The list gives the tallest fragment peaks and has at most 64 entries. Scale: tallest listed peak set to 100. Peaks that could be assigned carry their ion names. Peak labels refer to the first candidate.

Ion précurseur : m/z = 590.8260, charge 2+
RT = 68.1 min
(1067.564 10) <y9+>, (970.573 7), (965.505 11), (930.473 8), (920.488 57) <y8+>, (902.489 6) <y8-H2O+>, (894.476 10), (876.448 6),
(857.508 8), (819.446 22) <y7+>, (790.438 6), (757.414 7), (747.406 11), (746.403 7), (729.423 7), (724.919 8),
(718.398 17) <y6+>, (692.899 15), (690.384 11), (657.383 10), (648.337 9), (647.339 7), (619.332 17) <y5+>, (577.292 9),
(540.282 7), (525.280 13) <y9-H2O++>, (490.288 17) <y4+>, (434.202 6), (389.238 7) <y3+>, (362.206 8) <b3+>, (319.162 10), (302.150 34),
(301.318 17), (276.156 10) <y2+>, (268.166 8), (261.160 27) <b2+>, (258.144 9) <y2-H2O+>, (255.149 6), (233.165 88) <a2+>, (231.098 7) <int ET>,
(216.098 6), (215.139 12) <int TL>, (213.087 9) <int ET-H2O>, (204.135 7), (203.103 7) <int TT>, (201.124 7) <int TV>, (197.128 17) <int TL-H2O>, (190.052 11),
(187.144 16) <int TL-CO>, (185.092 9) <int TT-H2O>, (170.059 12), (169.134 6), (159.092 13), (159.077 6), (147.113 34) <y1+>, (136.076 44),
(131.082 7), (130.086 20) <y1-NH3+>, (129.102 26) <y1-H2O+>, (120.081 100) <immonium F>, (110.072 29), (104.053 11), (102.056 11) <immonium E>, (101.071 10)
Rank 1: LFTTVETLEK
Estimated confidence: confident, 99%
Could also be: -
PTMs: none
Chemical formula: C54H89N11O18
Mass error: -1.1 ppm
Bond coverage: 9 of 9
From protein: Ubiquitin carboxyl-terminal hydrolase 11 (Usp11, Q99K46)
Protein positions: 746-755
Protein's organism: Mus musculus
Order taken from the database: none

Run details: The biological material was derived from Mus musculus. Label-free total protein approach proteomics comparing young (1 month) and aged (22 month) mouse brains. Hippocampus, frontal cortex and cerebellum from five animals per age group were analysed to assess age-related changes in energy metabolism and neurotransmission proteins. Conditions of this sample: strain: C57BL/10J; extract: SDS lysate, MED FASP LysC and trypsin digest. Digest: trypsin. Setup: Q Exactive HF, HCD.